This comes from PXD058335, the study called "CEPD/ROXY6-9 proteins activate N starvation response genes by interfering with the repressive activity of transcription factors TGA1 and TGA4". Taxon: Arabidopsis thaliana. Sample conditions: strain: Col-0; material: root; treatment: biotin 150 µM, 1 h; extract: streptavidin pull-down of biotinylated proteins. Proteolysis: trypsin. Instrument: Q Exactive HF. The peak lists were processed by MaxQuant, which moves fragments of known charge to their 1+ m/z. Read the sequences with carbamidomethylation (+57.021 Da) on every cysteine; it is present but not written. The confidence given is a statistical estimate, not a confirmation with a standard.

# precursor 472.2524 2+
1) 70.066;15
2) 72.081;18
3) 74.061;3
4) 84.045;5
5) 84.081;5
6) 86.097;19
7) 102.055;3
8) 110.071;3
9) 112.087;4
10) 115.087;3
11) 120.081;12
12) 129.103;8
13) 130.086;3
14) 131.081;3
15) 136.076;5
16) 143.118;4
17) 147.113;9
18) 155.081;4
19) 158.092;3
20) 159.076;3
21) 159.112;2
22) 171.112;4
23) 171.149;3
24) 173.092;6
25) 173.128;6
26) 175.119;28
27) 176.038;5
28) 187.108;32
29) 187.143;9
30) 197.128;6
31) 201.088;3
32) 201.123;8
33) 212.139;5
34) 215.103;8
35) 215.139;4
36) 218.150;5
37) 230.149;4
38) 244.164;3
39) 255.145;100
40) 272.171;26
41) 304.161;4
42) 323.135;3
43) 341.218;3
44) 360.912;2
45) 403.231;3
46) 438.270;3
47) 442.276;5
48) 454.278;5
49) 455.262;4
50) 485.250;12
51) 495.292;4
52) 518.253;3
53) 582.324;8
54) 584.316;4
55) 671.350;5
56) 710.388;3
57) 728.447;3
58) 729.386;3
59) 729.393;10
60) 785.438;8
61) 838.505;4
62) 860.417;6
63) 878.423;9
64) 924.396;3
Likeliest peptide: DVFSGPPPK [90%]
PTMs: none
Theoretical neutral mass: 942.4811 Da
Precursor mass error: +9.7 ppm
Bond coverage: 7 of 8
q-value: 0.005
Assignments:
70.066: imm P
72.081: imm V
84.081: imm K-NH3
120.081: imm F
129.103: y1-H2O
130.086: y1-NH3
147.113: y1
187.108: a2
215.103: b2
244.164: y2
341.218: y3
438.270: y4
495.292: y5
582.324: y6
729.393: y7